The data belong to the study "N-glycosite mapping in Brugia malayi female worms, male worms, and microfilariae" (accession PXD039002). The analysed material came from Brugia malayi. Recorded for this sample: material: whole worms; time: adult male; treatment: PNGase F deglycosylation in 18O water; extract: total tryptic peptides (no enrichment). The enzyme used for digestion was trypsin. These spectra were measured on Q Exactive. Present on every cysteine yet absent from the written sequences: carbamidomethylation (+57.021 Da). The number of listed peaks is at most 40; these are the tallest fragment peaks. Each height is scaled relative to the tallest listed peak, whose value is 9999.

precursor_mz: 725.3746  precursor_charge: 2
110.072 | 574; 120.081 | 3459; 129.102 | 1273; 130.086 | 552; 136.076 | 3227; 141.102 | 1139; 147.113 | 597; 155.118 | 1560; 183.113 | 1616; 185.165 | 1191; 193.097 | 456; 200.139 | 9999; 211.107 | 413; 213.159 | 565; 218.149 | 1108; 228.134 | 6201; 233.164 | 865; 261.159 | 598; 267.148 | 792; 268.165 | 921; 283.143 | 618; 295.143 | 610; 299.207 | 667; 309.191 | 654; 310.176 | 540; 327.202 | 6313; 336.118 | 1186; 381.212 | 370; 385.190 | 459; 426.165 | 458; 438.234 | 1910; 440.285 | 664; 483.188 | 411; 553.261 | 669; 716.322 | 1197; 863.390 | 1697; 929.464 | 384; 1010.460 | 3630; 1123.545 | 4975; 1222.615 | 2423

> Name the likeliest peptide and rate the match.
1) NLVIFFYDGYAK (confidence 99%)

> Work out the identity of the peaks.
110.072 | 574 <?>; 120.081 | 3459 <imm F>; 129.102 | 1273 <y1-H2O>; 130.086 | 552 <y1-NH3>; 136.076 | 3227 <imm Y>; 141.102 | 1139 <?>; 147.113 | 597 <y1>; 155.118 | 1560 <?>; 183.113 | 1616 <?>; 185.165 | 1191 <int. LV-CO>; 193.097 | 456 <?>; 200.139 | 9999 <a2>; 211.107 | 413 <b2-NH3>; 213.159 | 565 <int. LV>; 218.149 | 1108 <y2>; 228.134 | 6201 <b2>; 233.164 | 865 <int. IF-CO>; 261.159 | 598 <int. IF>; 267.148 | 792 <int. FF-CO>; 268.165 | 921 <?>; 283.143 | 618 <?>; 295.143 | 610 <int. FF>; 299.207 | 667 <a3>; 309.191 | 654 <b3-H2O>; 310.176 | 540 <b3-NH3>; 327.202 | 6313 <b3>; 336.118 | 1186 <int. YDG>; 381.212 | 370 <y3>; 385.190 | 459 <?>; 426.165 | 458 <int. FYD>; 438.234 | 1910 <y4>; 440.285 | 664 <b4>; 483.188 | 411 <int. FYDG>; 553.261 | 669 <y5>; 716.322 | 1197 <y6>; 863.390 | 1697 <y7>; 929.464 | 384 <?>; 1010.460 | 3630 <y8>; 1123.545 | 4975 <y9>; 1222.615 | 2423 <y10>

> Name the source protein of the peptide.
Bm3063 (Bm3063, A0A0J9Y4R8), residues 88 to 99.